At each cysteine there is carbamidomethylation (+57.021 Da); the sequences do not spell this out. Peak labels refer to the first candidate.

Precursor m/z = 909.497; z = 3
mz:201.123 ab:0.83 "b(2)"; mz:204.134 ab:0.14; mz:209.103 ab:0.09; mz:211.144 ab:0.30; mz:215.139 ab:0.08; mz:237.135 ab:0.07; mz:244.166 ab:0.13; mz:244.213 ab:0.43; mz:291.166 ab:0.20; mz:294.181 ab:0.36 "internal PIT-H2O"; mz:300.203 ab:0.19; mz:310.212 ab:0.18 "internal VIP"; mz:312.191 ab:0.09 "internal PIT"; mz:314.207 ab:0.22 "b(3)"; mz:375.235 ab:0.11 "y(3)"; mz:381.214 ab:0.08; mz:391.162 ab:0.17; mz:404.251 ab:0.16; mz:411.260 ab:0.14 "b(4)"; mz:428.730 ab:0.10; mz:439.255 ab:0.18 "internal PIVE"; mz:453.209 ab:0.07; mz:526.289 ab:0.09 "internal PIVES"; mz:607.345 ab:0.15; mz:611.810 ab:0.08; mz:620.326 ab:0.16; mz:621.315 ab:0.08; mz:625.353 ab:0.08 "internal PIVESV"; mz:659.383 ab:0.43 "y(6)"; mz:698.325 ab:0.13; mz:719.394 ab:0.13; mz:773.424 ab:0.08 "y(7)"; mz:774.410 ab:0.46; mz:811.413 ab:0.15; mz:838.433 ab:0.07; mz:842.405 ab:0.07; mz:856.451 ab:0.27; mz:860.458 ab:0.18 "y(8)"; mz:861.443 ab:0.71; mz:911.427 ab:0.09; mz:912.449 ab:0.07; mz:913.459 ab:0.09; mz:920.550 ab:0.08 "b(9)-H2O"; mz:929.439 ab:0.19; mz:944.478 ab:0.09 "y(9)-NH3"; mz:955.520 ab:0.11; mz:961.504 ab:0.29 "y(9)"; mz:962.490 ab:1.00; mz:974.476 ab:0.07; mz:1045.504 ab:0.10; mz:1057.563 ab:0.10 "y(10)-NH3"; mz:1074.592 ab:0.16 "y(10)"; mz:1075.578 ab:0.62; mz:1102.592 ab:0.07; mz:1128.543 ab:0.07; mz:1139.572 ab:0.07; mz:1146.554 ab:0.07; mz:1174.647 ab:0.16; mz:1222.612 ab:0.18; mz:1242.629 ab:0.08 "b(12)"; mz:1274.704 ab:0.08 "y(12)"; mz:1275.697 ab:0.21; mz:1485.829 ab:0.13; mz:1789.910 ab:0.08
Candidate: TVIPIVESVGCSPITVLTSNGNLTVR, probable, 90%
Modified residues: only the fixed ones
Elemental formula: C118H204N32O39S
Calculated monoisotopic mass: 2725.4684 Da
Explained intensity: 32%
Backbone bonds with an ion: 11 of 25
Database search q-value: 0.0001
Precursor neutral mass: 2725.469 Da
Probable co-eluting peptide: DAFGVAHIYATFNDTFVHVTDISGK/3 at m/z 909.11, with 204.134 y(2); 291.166 y(3); 391.162 b(4); 404.251 y(4); 620.326 y(6); 698.325 b(7); 719.394 y(7); 811.413 b(8); 856.451 y(8); 955.520 y(9); 974.476 b(9); 1045.504 b(10); 1102.592 y(10); 1146.554 b(11)

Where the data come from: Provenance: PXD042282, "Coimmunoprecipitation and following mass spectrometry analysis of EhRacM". The sample was sourced from Entamoeba histolytica HM-1:IMSS. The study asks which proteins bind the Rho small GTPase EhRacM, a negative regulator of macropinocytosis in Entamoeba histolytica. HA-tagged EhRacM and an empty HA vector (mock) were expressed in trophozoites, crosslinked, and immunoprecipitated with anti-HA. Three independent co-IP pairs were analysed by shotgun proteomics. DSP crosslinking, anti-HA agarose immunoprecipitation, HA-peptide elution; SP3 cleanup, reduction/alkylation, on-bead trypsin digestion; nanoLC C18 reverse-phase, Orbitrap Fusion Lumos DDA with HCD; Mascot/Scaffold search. Conditions of this sample: strain: HM-1:IMSS; material: trophozoites; genotype: empty vector (pEhEx-HA mock); treatment: DSP crosslinking; medium: BIS medium; extract: anti-HA co-immunoprecipitation eluate. Cleavage enzyme: trypsin. The peptides were measured on Orbitrap Fusion Lumos.